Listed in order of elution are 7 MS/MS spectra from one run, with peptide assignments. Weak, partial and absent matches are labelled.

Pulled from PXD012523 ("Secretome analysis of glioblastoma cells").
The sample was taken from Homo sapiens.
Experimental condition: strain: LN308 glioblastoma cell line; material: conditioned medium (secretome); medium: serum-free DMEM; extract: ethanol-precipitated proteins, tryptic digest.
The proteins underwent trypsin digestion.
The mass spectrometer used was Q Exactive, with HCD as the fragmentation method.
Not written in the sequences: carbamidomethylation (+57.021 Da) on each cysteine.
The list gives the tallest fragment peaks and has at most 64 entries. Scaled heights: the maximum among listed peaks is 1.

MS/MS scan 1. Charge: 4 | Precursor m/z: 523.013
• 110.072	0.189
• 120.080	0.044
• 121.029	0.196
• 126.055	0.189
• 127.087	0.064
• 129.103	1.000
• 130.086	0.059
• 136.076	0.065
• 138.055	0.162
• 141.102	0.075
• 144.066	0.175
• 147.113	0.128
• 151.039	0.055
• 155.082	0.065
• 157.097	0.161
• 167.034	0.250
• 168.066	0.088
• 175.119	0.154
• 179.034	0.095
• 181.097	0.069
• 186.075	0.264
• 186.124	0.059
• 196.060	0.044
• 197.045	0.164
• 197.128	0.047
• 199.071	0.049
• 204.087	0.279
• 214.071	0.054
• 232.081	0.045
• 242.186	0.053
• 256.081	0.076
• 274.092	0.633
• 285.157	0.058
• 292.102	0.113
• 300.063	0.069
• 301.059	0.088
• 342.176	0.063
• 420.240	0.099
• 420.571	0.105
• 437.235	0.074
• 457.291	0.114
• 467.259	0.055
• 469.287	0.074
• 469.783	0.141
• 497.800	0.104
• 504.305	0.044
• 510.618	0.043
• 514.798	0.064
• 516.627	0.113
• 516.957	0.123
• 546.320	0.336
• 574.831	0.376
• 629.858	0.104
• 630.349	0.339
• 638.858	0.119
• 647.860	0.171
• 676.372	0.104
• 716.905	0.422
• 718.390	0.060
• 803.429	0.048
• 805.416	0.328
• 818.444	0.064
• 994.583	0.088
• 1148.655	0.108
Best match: GVQGPPGPT(+656.23)GKPGKR [strong]
Monoisotopic mass: 2088.0223 Da
Species: Homo sapiens
Order not fixed by the main ion series: G1-V2, P6-K11, P12-K14
Peak labels: 127.087 internal GP-CO | 129.103 a2 | 138.055 ox HexNAc fragment | 144.066 ox HexNAc fragment | 155.082 internal GP | 157.097 b2 | 168.066 ox HexNAc-2H2O | 175.119 y1 | 186.075 ox HexNAc-H2O | 186.124 internal GK | 204.087 ox HexNAc | 274.092 ox NeuAc-H2O | 285.157 b3 | 292.102 ox NeuAc | 342.176 b4 | 420.240 b14^3+ | 420.571 b14^3+ M+1 | 457.291 y4 | 497.800 y10^2+ | 546.320 y11^2+ | 574.831 y12^2+ | 629.858 b14^2+ | 630.349 y13-NH3^2+ | 638.858 y13^2+ | 716.905 Y0^2+ | 818.444 Y1^2+ | 994.583 y10 | 1148.655 y12

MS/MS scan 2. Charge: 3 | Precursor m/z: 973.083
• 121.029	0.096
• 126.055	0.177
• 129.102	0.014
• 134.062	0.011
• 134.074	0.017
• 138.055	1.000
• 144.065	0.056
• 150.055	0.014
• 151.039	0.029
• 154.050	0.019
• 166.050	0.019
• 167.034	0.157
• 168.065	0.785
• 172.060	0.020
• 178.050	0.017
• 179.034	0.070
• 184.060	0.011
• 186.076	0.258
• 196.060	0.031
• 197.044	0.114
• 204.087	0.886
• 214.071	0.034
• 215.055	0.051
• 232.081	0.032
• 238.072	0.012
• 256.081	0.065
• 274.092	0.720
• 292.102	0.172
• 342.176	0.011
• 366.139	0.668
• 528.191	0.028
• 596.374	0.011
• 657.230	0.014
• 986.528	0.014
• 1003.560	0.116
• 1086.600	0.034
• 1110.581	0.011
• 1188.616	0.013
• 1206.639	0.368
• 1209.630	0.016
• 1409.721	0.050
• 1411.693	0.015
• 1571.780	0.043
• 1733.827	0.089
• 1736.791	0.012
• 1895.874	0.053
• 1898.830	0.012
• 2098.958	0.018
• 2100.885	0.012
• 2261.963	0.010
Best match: unassigned

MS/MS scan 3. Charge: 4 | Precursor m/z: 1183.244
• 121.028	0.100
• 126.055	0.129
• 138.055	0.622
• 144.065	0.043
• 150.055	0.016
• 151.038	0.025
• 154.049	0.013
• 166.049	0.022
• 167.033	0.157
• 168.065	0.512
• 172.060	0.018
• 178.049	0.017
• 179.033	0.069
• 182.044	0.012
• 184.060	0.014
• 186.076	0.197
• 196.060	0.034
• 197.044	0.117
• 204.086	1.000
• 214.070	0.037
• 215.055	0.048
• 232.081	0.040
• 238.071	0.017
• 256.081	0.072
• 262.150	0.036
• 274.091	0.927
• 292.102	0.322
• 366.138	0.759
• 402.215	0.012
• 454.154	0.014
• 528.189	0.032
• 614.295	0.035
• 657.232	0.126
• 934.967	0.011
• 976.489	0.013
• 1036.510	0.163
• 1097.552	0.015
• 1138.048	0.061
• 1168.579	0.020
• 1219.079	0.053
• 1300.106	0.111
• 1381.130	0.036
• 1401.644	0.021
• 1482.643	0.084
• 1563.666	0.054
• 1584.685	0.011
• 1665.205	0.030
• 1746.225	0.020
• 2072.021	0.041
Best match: KLCPDCPLLAPLN(+2861.00)DSR [strong]
Monoisotopic mass: 4728.9285 Da
Species: Bos taurus
Order not fixed by the main ion series: K1-C3, P4-D5, C6-L9, P11-D14, S15-R16
Peak labels: 138.055 ox HexNAc fragment | 144.065 ox HexNAc fragment | 168.065 ox HexNAc-2H2O | 186.076 ox HexNAc-H2O | 204.086 ox HexNAc | 262.150 y2 | 274.091 ox NeuAc-H2O | 292.102 ox NeuAc | 366.138 ox HexHexNAc | 402.215 b3 | 528.189 ox Hex2HexNAc | 614.295 b5 | 657.232 ox HexHexNAcNeuAc | 934.967 Y0^2+ | 1036.510 Y1^2+ | 1097.552 b9 | 1138.048 Y2^2+ | 1168.579 b10 | 1219.079 Y3^2+ | 1300.106 Y4^2+ | 1381.130 Y5^2+ | 2072.021 Y1

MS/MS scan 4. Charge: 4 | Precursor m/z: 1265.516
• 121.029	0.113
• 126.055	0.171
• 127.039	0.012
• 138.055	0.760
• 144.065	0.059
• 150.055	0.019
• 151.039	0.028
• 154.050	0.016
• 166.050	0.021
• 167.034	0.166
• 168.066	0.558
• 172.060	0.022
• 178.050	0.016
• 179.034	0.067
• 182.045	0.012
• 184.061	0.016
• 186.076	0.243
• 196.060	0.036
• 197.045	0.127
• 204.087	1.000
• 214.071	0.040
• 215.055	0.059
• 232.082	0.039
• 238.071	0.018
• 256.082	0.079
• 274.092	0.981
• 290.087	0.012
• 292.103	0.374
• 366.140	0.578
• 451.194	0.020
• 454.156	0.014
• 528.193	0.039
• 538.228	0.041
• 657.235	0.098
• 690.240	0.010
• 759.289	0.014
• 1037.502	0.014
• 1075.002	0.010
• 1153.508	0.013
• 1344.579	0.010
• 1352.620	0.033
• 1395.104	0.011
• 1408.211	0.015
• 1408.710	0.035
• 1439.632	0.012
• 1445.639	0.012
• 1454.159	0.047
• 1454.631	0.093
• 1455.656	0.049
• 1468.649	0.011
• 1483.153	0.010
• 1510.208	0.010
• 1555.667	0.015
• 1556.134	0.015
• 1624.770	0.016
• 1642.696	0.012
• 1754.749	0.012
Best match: unidentified

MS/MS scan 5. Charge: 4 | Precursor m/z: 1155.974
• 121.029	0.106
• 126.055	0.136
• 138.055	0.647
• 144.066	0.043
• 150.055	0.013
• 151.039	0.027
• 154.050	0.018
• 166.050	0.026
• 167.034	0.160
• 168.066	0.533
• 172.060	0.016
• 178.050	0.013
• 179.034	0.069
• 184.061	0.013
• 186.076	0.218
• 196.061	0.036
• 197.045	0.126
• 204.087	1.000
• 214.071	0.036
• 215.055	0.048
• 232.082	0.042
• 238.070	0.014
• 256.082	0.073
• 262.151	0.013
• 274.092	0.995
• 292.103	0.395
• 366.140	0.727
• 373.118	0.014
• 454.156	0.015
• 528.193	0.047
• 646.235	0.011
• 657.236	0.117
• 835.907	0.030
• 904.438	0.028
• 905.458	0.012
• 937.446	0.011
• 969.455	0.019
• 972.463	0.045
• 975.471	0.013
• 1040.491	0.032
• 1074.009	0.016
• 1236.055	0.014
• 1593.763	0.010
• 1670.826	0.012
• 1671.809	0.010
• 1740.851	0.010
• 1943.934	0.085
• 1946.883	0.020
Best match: LCPDCPLLAPLNDSR, glycosylated (about 2880 Da of glycan, composition uncertain) [strong]
Peak labels: 138.055 ox HexNAc fragment | 144.066 ox HexNAc fragment | 168.066 ox HexNAc-2H2O | 186.076 ox HexNAc-H2O | 204.087 ox HexNAc | 262.151 y2 | 366.140 ox HexHexNAc | 373.118 internal CPD | 528.193 ox Hex2HexNAc | 646.235 b5 | 969.455 b8 | 972.463 Y1^2+ | 1040.491 b9 | 1074.009 Y2^2+ | 1236.055 Y4^2+ | 1740.851 Y0 | 1943.934 Y1

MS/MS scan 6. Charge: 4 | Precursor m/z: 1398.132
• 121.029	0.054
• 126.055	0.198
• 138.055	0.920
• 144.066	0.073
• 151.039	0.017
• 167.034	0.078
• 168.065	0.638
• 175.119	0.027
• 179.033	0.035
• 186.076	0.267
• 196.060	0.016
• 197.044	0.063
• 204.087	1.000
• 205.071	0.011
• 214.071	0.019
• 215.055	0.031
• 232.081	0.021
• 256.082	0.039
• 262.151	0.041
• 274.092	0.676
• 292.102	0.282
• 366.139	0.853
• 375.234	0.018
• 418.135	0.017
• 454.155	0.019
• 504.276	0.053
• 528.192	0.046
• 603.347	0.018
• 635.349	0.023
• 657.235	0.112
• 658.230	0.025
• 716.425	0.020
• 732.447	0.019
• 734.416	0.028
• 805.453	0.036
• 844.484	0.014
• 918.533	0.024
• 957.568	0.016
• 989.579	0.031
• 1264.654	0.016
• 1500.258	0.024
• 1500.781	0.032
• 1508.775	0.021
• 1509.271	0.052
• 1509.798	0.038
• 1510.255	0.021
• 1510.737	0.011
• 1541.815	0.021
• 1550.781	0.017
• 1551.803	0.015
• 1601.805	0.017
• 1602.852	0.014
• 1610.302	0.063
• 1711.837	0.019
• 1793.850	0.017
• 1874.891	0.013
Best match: VVHAVEVALATFNAESNGSYLQLVEISR, glycosylated (about 2571 Da of glycan, composition uncertain), taking the precursor as the M+2 isotope peak [strong]
Peak labels: 138.055 ox HexNAc fragment | 144.066 ox HexNAc fragment | 168.065 ox HexNAc-2H2O | 175.119 y1 | 186.076 ox HexNAc-H2O | 204.087 ox HexNAc | 262.151 y2 | 274.092 ox NeuAc-H2O | 292.102 ox NeuAc | 366.139 ox HexHexNAc | 375.234 y3 | 504.276 y4 | 528.192 ox Hex2HexNAc | 603.347 y5 | 635.349 b6 | 657.235 ox HexHexNAcNeuAc | 716.425 y6 | 734.416 b7 | 805.453 b8 | 844.484 y7 | 918.533 b9 | 957.568 y8 | 989.579 b10 | 1508.775 Y0^2+ | 1509.271 Y0^2+ M+1 | 1551.803 b15 | 1610.302 Y1^2+

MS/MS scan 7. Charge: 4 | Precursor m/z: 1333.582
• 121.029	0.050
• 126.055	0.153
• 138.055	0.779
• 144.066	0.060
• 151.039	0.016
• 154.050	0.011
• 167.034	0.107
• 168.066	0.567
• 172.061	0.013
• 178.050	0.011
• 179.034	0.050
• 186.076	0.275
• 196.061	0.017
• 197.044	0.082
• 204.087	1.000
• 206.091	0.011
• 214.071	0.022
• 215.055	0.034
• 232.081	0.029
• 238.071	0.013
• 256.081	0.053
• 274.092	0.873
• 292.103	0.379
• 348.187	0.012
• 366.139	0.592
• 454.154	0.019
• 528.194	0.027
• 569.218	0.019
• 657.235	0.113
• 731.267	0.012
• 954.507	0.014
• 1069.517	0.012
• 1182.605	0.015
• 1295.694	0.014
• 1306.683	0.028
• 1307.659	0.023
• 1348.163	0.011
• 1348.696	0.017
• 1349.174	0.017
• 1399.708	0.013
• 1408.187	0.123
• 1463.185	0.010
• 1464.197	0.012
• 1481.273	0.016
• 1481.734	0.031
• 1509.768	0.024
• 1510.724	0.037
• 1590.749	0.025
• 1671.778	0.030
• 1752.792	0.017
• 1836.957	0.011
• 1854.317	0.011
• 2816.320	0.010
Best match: AFENVTDLQWLILDHNLLENSK, glycosylated (about 2718 Da of glycan, composition uncertain), taking the precursor as the M+1 isotope peak [strong]
Peak labels: 138.055 ox HexNAc fragment | 144.066 ox HexNAc fragment | 168.066 ox HexNAc-2H2O | 186.076 ox HexNAc-H2O | 204.087 ox HexNAc | 348.187 y3 | 366.139 ox HexHexNAc | 528.194 ox Hex2HexNAc | 954.507 y8 | 1069.517 y9 | 1182.605 y10 | 1295.694 y11 | 1306.683 Y0^2+ | 1408.187 Y1^2+ | 1509.768 Y2^2+ | 1590.749 Y3^2+ | 1671.778 Y4^2+